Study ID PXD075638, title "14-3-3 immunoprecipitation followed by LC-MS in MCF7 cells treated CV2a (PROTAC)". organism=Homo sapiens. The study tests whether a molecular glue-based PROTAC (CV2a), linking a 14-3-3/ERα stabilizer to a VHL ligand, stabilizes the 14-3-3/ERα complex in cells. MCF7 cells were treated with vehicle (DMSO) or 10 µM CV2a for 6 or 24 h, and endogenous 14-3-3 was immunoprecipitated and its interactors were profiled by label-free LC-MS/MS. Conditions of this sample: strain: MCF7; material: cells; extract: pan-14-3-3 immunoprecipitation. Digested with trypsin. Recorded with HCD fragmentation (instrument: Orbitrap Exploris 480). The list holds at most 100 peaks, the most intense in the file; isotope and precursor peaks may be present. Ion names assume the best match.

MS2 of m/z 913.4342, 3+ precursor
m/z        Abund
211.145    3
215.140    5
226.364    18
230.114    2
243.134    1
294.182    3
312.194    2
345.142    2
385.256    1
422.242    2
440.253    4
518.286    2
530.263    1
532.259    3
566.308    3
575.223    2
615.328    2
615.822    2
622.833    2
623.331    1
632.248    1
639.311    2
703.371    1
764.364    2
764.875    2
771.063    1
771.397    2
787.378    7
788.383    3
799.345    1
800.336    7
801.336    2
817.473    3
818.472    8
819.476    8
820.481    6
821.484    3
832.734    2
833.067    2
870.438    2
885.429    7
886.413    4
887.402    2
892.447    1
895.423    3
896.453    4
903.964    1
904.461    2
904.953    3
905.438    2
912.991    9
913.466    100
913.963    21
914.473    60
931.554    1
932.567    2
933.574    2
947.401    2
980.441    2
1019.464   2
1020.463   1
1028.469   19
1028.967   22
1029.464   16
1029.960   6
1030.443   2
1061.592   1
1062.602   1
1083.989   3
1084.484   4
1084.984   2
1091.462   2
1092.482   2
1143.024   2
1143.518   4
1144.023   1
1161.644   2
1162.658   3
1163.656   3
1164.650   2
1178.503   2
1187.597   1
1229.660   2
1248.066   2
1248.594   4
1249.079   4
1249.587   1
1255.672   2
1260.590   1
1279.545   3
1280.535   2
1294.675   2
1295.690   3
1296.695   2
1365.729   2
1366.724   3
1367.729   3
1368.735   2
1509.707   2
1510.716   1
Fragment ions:
ion	m/z
y4	532.259
y7 +PGT	787.378
y8 +C(cam)	947.401
y10 +GS	1091.462
y11 +S	1178.503
y12 +T	1279.545
y20(2+)	1028.469
y22(2+) +TQ(deam)	1143.518
y24(2+) +PL	1248.594
b2 +EL	243.134
b18(2+)	896.453
y20-18(2+)	1019.464
y21-18(2+)	1083.989
a2	215.140
a3	312.194
y7 iso1	788.383
y20(2+) iso1	1028.967
y20(2+) iso2	1029.464
y20(2+) iso3	1029.960
y21-18(2+) iso1	1084.484
y21-18(2+) iso2	1084.984
y22(2+) iso1	1144.023
Putative peptide: ELPLTQ(deam)PPSAHSSITSGSC(cam)PGTPEMR (55%); ELPLTQPPSAHSSITSGSC(cam)PGTPEMR via the M+1 peak (40%)
The 1 Da shift has two readings: isotope or deamidation.
Protein: Protein TANC2 (TANC2, Q9HCD6) | Organism: Homo sapiens | Neutral mass: 2737.281 Da